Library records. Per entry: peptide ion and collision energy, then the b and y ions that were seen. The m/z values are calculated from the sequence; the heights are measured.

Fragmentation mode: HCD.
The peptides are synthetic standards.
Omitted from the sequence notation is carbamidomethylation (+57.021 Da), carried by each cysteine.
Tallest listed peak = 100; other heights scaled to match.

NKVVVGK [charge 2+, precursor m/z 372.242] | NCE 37
147.1128 43 y1+
204.1343 100 y2+
243.1452 18 b2+
303.2027 67 y3+
342.2136 19 b3+
402.2711 33 y4+
441.2820 14 b4+
501.3395 24 y5+
629.4344 4 y6+

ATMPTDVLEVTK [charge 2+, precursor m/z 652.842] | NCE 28
147.1128 4 y1+
173.0921 10 b2+
248.1605 4 y2+
347.2289 3 y3+
476.2715 5 y4+
501.2793 89 y9++
566.7996 28 y10++
589.3555 7 y5+
688.4240 6 y6+
803.4509 14 y7+
904.4986 19 y8+
1001.5513 100 y9+
1132.5918 10 y10+

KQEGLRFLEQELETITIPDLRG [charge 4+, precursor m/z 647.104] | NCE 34
257.1608 1 b2+
279.1557 30 y5++
335.6978 2 y6++
345.2245 65 y3+
386.2034 1 b3+
453.5736 2 b11+++
460.2514 7 y4+
486.7849 2 b8++
551.3062 4 b9++
557.3042 100 y5+
567.9651 4 b14+++
615.3355 8 b10++
639.3423 6 b16+++
670.3882 11 y6+
679.8568 31 b11++
736.3988 22 b12++
771.4359 31 y7+
800.9201 29 b13++
837.4586 2 b21+++
851.4440 22 b14++
884.5200 2 y8+
907.9860 3 b15++
958.5098 3 b16++
972.5625 1 b8+
985.5677 2 y9+
1101.6051 1 b9+

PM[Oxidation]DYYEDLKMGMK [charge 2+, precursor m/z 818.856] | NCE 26
147.1128 35 y1+
245.0954 100 b2+
335.1747 43 y3+
360.1224 69 b3+
466.2152 60 y4+
523.1857 52 b4+
594.3102 44 y5+
696.8123 16 y11++
707.3943 47 y6+
770.3300 59 y12++
815.2916 17 b6+
822.4212 15 y7+
930.3186 45 b7+
951.4638 51 y8+
1114.5271 93 y9+
1171.4976 16 b9+
1277.5905 22 y10+
1392.6174 86 y11+

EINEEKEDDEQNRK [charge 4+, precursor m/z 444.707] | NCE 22
273.1613 2 y4++
337.6826 7 y5++
387.8547 6 y9+++
395.1961 6 y6++
430.8689 15 y10+++
436.7034 3 b7++
452.7096 11 y7++
473.8831 18 y11+++
494.2169 4 b8++
511.8974 100 y12+++
517.2309 20 y8++
549.5920 3 y13+++
581.2784 3 y9++
645.7997 3 y10++

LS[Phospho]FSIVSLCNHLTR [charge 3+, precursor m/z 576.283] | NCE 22
175.1190 2 y1+
276.1666 5 y2+
281.0897 28 b2+
389.2507 4 y3+
400.6952 6 y6++
457.2373 7 y7++
500.7533 53 y8++
526.3096 3 y4+
550.2875 100 y9++
606.8295 43 y10++
640.3525 5 y5+
650.3455 80 y11++
723.8798 83 y12++
800.3832 8 y6+
807.3789 56 y13++
913.4672 3 y7+
1000.4993 12 y8+
1099.5677 5 y9+

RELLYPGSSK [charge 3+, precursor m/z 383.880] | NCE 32
147.1128 18 y1+
234.1448 15 y2+
238.1292 33 y5++
286.1510 13 b2+
321.1768 13 y3+
378.1983 33 y4+
399.2350 41 b3+
475.2511 64 y5+
512.3191 100 b4+
638.3144 3 y6+
675.3824 11 b5+

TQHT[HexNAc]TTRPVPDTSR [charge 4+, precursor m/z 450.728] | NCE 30
175.1190 28 y1+
230.1135 73 b2+
363.1987 100 y3+
367.1725 30 b3+
514.7778 14 y9++
565.3016 86 y10++
566.9517 31 y13+++
575.2784 54 y5+
771.3995 38 y7+

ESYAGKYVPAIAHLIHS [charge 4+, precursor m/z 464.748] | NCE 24
243.1088 3 y2+
320.1871 25 y9+++
395.7321 3 y7++
431.2507 4 y8++
469.2769 11 y4+
479.7771 100 y9++
492.9489 10 y14+++
529.3113 2 y10++
547.3033 7 y15+++
576.3140 4 y16+++
606.3358 2 y5+
610.8430 2 y11++
677.3729 3 y6+
790.4570 2 y7+
799.3621 1 b7+

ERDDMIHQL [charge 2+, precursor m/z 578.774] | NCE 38
132.1019 11 y1+
260.1605 6 y2+
286.1510 5 b2+
397.2194 7 y3+
401.1779 3 b3+
449.1978 13 b7++
513.2271 7 b8++
516.2049 59 b4+
647.2454 76 b5+
760.3294 100 b6+
897.3883 28 b7+

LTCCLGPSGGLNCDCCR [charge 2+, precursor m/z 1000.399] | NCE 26
175.1190 3 y1+
335.1496 2 y2+
375.1697 4 b3+
495.1802 11 y3+
535.2003 13 b4+
610.2072 4 y4+
676.7606 10 y12++
705.3058 4 b6+
733.3027 7 y13++
770.2379 10 y5+
813.3180 7 y14++
884.2808 20 y6+
889.3906 3 b8+
893.3333 27 y15++
943.8572 3 y16++
946.4121 3 b9+
1054.3864 9 y8+
1111.4077 23 y9+
1198.4398 3 y10+
1295.4926 70 y11+
1352.5140 100 y12+
1465.5980 18 y13+
1625.6288 4 y14+

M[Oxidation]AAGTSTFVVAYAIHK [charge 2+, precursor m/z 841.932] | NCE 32
147.1128 6 y1+
219.0798 100 b2+
284.1717 47 y2+
290.1169 52 b3+
347.1384 6 b4+
397.2558 17 y3+
448.1860 7 b5+
468.2929 25 y4+
631.3562 24 y5+
702.3933 37 y6+
732.8959 2 y14++
801.4617 35 y7+
882.4026 2 b9+
900.5302 29 y8+
1047.5986 24 y9+
1052.5081 2 b11+
1148.6462 21 y10+
1235.6783 34 y11+
1336.7260 12 y12+
1393.7474 31 y13+
1464.7845 19 y14+
1535.8217 5 y15+

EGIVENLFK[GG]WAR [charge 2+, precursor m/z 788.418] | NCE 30
175.1190 16 y1+
187.0713 24 b2+
246.1561 20 y2+
300.1554 56 b3+
399.2238 12 b4+
432.2354 45 y3+
467.7665 1 y6++
524.7880 5 y7++
528.2664 6 b5+
589.3093 6 y8++
638.8435 23 y9++
642.3093 4 b6+
674.3733 36 y4+
695.3855 2 y10++
723.8962 4 y11++
755.3934 8 b7+
821.4417 78 y5+
902.4618 2 b8+
934.5258 34 y6+
1048.5687 82 y7+
1144.5997 3 b9+
1177.6113 100 y8+
1276.6797 43 y9+
1401.7162 2 b11+